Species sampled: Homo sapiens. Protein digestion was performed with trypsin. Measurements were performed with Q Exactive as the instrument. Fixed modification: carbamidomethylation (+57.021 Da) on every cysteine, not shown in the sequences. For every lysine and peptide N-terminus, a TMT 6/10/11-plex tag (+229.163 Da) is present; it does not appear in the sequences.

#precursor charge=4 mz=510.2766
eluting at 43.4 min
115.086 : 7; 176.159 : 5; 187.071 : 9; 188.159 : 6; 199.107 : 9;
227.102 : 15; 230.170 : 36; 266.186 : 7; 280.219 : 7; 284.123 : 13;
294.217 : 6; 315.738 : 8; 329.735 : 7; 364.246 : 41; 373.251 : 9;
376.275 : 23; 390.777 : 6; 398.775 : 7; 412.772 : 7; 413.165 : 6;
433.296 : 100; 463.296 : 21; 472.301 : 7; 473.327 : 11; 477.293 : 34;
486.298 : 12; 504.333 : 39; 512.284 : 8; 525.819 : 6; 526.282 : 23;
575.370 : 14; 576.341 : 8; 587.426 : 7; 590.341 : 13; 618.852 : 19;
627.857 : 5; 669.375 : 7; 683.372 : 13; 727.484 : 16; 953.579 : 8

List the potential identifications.
KAS(ph)PEPEGEAAGK
Conf.: 99%
Could also be: -

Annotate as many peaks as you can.
376.275 → y1
433.296 → y2
504.333 → y3
575.370 → y4
587.426 → b1
294.217 → b1(2+)
329.735 → b2(2+)
526.282 → b5(2+)
727.484 → b3-H3PO4
364.246 → b3-H3PO4(2+)
412.772 → b4-H3PO4(2+)
953.579 → b5-H3PO4
477.293 → b5-H3PO4(2+)
525.819 → b6-H3PO4(2+)
590.341 → b7-H3PO4(2+)
618.852 → b8-H3PO4(2+)
683.372 → b9-H3PO4(2+)
187.071 → int. EG
199.107 → int. PE-CO
227.102 → int. PE
284.123 → int. PEG
413.165 → int. EPEG
230.170 → whole tag

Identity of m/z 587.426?
The peak at m/z 587.426 belongs to b1, i.e. the first residue (K), charge 1+.

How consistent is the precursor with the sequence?
theoretical_mz=510.2761; error=+1.0 ppm.

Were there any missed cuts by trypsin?
1, located after K1.

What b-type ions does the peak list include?
b1, b2 and b5.